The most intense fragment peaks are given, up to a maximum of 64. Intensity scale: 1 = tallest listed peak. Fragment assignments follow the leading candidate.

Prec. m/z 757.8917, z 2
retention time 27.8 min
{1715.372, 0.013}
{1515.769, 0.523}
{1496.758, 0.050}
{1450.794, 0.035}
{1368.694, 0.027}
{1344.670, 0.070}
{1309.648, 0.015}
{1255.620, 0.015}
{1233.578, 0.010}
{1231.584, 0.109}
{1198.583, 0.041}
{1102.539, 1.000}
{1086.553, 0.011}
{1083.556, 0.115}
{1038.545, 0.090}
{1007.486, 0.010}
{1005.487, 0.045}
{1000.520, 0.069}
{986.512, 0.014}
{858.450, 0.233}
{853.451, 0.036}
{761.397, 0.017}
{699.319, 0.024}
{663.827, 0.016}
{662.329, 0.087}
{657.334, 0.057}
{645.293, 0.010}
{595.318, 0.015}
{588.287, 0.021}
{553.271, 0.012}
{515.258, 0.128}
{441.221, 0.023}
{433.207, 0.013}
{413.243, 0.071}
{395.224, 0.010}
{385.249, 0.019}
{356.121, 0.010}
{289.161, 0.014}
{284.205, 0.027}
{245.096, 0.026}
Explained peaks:
mz,ion
289.161,y2
515.258,y4
662.329,y5
761.397,y6
858.450,y7
1005.487,y8
1102.539,y9
1231.584,y10
1344.670,y11
413.243,b4
657.334,b6
853.451,b8
1000.520,b9
1038.545,y9-CH4SO
663.827,y11-H2O 2+
385.249,a4
245.096,PM[Oxidation] internal
441.221,PM[Oxidation]PV internal
588.287,PM[Oxidation]PVF internal
Proposed peptides:
#1 AVLEPM[Oxidation]PVFPENR (confident, 99%)
Explained intensity: 68%
Bond coverage: 9 of 12
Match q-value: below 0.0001
Residues whose order the peaks leave open: A1-V2, P10-E11, N12-R13

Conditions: The material is from Phytophthora nicotianae. Proteins were proteolysed with trypsin. Spectrometer: timsTOF Pro.